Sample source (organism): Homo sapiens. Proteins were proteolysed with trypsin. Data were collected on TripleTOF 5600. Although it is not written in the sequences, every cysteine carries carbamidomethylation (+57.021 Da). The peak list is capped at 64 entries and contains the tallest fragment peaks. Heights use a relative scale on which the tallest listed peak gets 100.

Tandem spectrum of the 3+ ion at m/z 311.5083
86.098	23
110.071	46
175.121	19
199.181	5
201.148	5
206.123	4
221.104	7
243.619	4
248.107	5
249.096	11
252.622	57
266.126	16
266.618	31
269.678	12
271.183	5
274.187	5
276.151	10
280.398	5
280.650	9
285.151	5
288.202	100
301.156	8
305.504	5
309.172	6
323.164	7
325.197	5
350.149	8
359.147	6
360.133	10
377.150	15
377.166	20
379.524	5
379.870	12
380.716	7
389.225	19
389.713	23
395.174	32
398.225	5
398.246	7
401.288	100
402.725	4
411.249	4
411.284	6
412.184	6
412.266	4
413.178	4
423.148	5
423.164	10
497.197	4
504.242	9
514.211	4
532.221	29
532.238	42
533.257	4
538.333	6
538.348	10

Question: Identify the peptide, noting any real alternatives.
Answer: HQEHILR
Estimated confidence: 0.99
Not ruled out: none in contention

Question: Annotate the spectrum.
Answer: 86.098 [imm L/I], 110.071 [imm H], 175.121 [y1+], 201.148 [y3++], 249.096 [b2-NH3+], 266.126 [b2+], 266.618 [b4++], 269.678 [y4++], 288.202 [y2+], 305.504 [precursor-H2O+++], 323.164 [b5++], 325.197 [y5-H2O++], 377.150 [b3-H2O+], 389.225 [y6-H2O++], 389.713 [y6-NH3++], 395.174 [b3+], 398.225 [y6++], 401.288 [y3+], 514.211 [b4-H2O+], 532.221 [b4+], 538.348 [y4+]

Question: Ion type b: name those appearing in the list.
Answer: b2, b3, b4 and b5.

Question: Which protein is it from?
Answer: Transcription intermediary factor 1-beta (TRIM28, Q13263), residues 341 to 347.